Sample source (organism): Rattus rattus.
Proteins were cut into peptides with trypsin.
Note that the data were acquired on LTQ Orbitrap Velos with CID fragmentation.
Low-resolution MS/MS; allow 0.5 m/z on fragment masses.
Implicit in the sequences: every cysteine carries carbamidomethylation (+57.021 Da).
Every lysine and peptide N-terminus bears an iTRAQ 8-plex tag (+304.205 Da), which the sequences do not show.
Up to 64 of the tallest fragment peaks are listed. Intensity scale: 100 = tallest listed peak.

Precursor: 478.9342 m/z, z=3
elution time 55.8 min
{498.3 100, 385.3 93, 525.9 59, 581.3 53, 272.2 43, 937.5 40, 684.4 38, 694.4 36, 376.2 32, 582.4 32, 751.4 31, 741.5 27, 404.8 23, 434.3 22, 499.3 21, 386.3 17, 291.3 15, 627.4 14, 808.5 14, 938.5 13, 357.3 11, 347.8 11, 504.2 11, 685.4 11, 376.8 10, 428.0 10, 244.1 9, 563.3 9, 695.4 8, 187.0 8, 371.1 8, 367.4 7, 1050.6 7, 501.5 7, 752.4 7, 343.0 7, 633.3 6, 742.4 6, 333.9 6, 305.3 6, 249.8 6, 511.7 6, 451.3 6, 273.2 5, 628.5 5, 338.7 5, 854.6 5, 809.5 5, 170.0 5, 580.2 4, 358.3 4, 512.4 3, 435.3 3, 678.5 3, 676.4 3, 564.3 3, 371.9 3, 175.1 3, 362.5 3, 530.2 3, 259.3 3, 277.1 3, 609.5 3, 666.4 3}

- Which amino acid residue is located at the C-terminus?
  Arginine [R].

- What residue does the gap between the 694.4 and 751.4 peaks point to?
  gap=57.0; residue=glycine (G); residue mass=57.0

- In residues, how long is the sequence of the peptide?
  The peptide has 10 residues.

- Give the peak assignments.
  175.1 y1, 249.8 y4++, 272.2 y2, 291.3 b2++, 343.0 y6++, 347.8 b3++, 376.2 b4++, 385.3 y3, 386.3 y3 iso1, 404.8 b5++, 428.0 y8++, 434.3 b1, 435.3 b1 iso1, 498.3 y4, 499.3 y4 iso1, 501.5 y9++, 525.9 b7++, 563.3 b2-H2O, 564.3 b2-H2O iso1, 581.3 b2, 627.4 y5, 628.5 y5 iso1, 676.4 b3-H2O, 684.4 y6, 685.4 y6 iso1, 694.4 b3, 695.4 b3 iso1, 741.5 y7, 742.4 y7 iso1, 751.4 b4, 752.4 b4 iso1, 808.5 b5, 809.5 b5 iso1, 854.6 y8, 937.5 b6, 938.5 b6 iso1, 1050.6 b7

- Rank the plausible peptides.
  - EM(ox)LGGEIIPR: 99%

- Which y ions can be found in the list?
  y1, y2, y3, y4, y5, y6, y7, y8 and y9.